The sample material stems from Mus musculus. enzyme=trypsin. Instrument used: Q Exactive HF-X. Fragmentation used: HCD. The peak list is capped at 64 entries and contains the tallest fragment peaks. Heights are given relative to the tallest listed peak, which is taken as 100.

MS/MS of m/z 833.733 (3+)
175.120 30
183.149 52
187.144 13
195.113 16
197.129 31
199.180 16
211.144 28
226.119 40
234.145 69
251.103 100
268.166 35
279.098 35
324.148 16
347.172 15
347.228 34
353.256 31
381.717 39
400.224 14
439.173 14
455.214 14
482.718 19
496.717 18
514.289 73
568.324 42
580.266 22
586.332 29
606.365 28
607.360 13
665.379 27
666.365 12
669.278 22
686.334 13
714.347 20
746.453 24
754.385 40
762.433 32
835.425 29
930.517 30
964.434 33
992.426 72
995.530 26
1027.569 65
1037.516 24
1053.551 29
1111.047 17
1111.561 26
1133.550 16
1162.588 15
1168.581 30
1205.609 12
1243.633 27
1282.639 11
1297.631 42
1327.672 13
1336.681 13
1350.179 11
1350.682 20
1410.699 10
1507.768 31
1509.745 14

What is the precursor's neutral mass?
Neutral mass: 2498.177 Da; formula: (m/z − 1.00728) × 3.

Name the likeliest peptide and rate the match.
DYFKDWHPLEDGSYGTQIISK
Confidence: 99%
Other contenders: nothing close

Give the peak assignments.
- y2, 234.145
- y3, 347.228
- y10, 1053.551
- y11, 1168.581
- y12, 1297.631
- y13, 1410.699
- y14, 1507.768
- y14 2+, 754.385
- y18 2+, 1037.516
- y19 2+, 1111.047
- b2, 279.098
- b5, 669.278
- b7, 992.426
- b7 2+, 496.717
- a2, 251.103
- a7, 964.434
- int. DWH, 439.173
- int. PLED, 455.214

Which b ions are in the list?
b2, b5 and b7.

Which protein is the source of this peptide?
Tuftelin-interacting protein 11 (Tfip11, Q9ERA6), residues 435 to 455.